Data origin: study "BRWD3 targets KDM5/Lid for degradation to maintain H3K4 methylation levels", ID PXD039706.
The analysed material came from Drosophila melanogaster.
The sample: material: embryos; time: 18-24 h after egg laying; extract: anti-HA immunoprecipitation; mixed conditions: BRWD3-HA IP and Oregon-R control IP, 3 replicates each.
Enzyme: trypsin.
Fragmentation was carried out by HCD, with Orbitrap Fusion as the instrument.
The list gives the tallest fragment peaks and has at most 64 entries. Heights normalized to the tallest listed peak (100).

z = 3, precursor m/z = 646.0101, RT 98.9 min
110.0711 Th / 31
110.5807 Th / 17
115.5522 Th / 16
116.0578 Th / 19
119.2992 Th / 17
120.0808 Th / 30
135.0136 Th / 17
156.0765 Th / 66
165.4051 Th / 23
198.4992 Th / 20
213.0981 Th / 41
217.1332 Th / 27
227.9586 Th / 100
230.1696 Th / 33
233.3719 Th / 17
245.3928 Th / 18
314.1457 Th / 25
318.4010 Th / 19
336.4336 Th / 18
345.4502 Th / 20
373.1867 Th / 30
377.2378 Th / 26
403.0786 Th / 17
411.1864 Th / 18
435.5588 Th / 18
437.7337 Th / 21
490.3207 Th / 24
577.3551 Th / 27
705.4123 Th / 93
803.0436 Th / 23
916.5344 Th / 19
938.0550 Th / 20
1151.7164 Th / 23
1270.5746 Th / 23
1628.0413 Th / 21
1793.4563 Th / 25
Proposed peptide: [TMT6plex]-FLSQPFQVAEVFTGH
How sure: confident, 99%
Mods: a TMT 6/10/11-plex tag on the N-terminus; Precursor error: -0.4 ppm; Explained intensity: 43%; Bonds covered: 7 of 14; Precursor neutral mass: 1935.008 Da
Interpreted peaks:
  705.4123 b4
  156.0765 y1
  213.0981 y2
  230.1696 whole tag
  110.0711 H immonium
  120.0808 F immonium
  373.1867 QPF internal
  577.3551 b3
  377.2378 b1
  314.1457 y3
  490.3207 b2